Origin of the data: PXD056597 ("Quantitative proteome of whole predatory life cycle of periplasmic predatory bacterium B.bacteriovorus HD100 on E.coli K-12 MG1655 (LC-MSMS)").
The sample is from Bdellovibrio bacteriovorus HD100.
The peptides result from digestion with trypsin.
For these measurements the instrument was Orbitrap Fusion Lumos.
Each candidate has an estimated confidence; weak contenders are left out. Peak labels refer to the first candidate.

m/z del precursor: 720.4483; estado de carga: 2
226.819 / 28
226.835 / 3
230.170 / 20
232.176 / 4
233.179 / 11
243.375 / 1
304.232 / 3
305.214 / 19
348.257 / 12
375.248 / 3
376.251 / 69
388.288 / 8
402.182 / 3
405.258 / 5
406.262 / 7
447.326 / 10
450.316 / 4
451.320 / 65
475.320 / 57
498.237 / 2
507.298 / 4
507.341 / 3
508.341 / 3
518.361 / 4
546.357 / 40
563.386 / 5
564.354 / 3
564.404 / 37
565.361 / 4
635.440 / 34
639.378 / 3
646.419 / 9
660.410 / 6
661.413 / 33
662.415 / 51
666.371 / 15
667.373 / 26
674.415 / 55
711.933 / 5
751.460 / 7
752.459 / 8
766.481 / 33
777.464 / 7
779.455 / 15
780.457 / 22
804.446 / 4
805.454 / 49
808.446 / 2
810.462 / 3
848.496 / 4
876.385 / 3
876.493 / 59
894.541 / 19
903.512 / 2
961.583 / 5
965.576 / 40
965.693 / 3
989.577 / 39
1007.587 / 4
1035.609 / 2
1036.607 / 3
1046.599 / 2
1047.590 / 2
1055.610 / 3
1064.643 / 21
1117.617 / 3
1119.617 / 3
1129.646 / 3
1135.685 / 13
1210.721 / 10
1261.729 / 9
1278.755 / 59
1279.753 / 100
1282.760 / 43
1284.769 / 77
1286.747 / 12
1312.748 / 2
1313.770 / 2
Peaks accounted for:
b1: 376.251
y1: 451.320
b6: 876.493
b2: 475.320
b4: 674.415
b5: 805.454
y6: 965.576
b3: 546.357
b7: 989.577
y2: 564.404
y3: 635.440
y4: 766.481
y7: 1064.643
y5: 894.541
cleaved tag: 305.214
a1: 348.257
a2: 447.326
a4: 646.419
a5: 777.464
parent-NH3²⁺: 711.933
a7: 961.583
a6: 848.496
a3: 518.361
int. AQMA: 402.182
Likeliest peptide: (tmtpro)-AVAQMALK(tmtpro) [99%]
Mods: a TMTpro tag on the N-terminus and a TMTpro tag on K8
Calculated mass: 1438.8827 Da
Precursor error: -0.5 ppm
Share of listed intensity explained: 51%
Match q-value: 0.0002
Organism: Bdellovibrio bacteriovorus
Observed mass: 1438.882 Da
Stretches of unproven order: none
Looks chimeric with: (tmtpro)-TFNIPGGK(tmtpro) [z=2] - y2 508.341, y3 565.361, y4 662.415, b3 667.373, b4 780.457, y7 1036.607